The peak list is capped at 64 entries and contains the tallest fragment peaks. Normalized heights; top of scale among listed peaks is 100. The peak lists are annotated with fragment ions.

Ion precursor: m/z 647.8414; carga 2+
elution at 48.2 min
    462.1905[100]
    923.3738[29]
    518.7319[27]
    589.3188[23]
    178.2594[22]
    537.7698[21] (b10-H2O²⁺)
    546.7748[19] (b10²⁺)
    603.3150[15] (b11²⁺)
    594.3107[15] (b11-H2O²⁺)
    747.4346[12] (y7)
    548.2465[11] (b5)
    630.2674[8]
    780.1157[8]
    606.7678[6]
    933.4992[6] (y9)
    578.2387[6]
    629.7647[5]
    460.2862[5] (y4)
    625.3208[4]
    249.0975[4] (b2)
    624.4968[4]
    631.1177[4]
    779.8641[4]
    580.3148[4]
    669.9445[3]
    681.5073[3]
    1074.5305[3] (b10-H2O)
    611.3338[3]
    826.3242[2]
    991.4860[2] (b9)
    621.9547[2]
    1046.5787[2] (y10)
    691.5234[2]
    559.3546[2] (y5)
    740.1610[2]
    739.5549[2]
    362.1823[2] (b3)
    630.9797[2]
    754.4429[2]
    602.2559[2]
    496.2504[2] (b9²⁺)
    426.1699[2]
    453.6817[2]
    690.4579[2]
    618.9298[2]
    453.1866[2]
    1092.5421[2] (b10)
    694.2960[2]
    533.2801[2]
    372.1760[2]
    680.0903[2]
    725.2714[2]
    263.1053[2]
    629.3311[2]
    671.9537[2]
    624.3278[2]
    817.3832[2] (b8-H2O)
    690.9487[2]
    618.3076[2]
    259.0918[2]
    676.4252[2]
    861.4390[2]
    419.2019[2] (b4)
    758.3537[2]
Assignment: (pyro)-QHLGESTVRTIA [very strong, 99%]
Mods: cyclisation to pyroglutamate on the N-terminus | Calculated mass: 1293.6677 Da | Precursor mass error: +0.4 ppm | Explained intensity: 29% | Bond coverage: 9 of 11 | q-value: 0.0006 | From protein: ATP synthase F(1) complex subunit beta, mitochondrial (ATP5F1B, P06576)

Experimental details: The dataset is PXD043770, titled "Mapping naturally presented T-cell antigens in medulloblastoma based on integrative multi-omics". Sampled organism(s): Homo sapiens. Recorded for this sample: material: brain tumor tissue; clinical group: medulloblastoma; extract: HLA class I immunoprecipitation (W6/32). No protease was added before measurement. The spectra come from Orbitrap Fusion Lumos, and fragmentation was by CID.